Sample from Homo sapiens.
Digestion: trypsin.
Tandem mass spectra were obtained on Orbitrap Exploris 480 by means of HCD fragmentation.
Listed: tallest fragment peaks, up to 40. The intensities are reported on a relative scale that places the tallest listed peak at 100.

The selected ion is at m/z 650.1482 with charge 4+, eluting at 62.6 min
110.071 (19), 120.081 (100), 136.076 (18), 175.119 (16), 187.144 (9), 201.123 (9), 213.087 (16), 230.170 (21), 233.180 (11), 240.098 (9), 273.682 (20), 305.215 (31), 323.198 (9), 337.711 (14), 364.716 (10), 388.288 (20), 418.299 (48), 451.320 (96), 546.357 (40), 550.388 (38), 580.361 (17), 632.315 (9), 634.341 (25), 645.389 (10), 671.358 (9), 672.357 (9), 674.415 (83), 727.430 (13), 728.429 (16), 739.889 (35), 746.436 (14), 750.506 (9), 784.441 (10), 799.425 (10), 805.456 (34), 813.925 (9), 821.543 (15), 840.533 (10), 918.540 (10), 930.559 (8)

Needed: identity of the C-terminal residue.
Lysine [K].

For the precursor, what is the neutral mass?
It is 2596.564 Da, since (m/z − 1.00728) × 4 gives that value.

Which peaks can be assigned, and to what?
201.123 int. SL, 213.087 int. PD, 305.215 intact tag, 418.299 b1, 451.320 y1, 546.357 b2, 550.388 y2, 645.389 int. PDK[+304.2071], 674.415 b3, 727.430 y14^3, 746.436 int. PDK[+304.2071]T, 750.506 y4, 805.456 b4, 821.543 y5, 840.533 y10^2, 918.540 b5, 930.559 int. PDK[+304.2071]TIA

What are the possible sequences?
1. [+304.2071]-IQQMLPDK[+304.2071]TIASLVK[+304.2071]	very strong